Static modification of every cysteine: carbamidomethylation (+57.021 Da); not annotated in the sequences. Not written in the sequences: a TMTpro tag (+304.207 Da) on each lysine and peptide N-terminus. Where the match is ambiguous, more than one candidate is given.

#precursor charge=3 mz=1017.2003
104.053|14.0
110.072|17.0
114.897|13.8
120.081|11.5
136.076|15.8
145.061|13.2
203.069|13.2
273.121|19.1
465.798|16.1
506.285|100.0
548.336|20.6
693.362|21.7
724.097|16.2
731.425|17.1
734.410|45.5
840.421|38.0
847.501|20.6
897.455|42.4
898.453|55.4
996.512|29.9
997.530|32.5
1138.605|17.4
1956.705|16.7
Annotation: y4 506.29 | b3 548.34 | b4 734.41 | b5 847.50 | M immonium 104.05 | H immonium 110.07
Proposed sequence: TAAWLLTMNAQLLEDEGLGPDPPHR (toss-up, 60%)
Precursor neutral mass: 3048.579 Da

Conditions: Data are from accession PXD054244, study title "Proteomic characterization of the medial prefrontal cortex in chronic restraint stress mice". The analysed material came from Mus musculus. Sample details: material: medial prefrontal cortex. For digestion, trypsin was used. The measurements were made on Orbitrap Fusion Lumos.